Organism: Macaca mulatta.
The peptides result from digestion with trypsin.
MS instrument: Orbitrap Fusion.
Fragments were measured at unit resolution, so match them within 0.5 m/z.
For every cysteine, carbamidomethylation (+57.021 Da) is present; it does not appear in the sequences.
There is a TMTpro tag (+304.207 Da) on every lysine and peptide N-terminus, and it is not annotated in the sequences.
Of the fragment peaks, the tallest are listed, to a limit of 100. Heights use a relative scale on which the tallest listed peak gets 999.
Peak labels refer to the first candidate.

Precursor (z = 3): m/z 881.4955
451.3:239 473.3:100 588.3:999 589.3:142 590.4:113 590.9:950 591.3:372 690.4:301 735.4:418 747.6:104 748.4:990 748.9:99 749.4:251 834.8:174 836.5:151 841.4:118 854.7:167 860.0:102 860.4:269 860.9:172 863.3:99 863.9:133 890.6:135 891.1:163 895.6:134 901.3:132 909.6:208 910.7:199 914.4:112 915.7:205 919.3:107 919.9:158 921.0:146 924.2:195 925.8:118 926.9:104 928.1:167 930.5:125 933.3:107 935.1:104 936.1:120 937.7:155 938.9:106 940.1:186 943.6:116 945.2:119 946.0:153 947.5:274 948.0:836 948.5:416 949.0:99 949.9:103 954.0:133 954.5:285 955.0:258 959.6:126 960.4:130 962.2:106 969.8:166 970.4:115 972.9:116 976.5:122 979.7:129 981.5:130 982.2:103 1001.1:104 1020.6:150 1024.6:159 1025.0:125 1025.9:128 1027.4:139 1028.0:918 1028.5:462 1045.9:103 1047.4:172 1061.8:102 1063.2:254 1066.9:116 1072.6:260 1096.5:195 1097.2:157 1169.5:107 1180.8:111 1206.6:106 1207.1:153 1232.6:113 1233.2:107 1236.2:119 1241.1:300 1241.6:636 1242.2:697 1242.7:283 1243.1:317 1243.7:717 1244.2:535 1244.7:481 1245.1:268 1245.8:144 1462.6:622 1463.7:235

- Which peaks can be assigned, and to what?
  451.3  y1
748.4  y4
1180.8  y5
590.9  y5^2
748.9  y8^2
954.5  y11^2
1028.0  y12^2
473.3  b2
588.3  b3
735.4  b4
960.4  b6
1462.6  b10
948.0  b11^2
1096.5  b14^2
589.3  b3+i
1463.7  b10+i

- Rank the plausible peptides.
  PADFPQWNSDKPSLK
Assignment confidence: 0.99

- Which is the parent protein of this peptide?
  Iduronate 2-sulfatase (IDS, H9FTX2), residues 469 to 483 (not unique: other genes encoding it, 1).

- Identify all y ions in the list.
  y1, y4, y5, y8, y11 and y12.